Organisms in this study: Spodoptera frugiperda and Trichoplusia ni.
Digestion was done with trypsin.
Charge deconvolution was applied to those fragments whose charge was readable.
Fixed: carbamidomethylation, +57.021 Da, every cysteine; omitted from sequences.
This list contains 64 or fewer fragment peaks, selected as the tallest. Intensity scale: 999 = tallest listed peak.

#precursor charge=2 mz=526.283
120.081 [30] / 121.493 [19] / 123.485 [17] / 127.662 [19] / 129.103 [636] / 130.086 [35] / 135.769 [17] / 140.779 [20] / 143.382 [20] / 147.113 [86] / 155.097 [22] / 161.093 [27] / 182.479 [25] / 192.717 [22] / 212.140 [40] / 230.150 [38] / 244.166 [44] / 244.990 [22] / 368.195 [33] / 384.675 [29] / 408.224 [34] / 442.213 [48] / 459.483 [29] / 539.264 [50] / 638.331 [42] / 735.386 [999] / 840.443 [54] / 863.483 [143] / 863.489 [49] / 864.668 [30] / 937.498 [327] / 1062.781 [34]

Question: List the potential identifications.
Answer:
1. STKPVMNFK	confident, 99%

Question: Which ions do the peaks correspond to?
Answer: y6 = 735.386, y1-H2O = 129.103, y7 = 863.483, y1 = 147.113, y4 = 539.264, PVMN internal = 442.213, y5 = 638.331, TK-H2O internal = 212.140, TK internal = 230.150, y1-NH3 = 130.086, y3 = 408.224, y6++ = 368.195, immonium F = 120.081, a2 = 161.093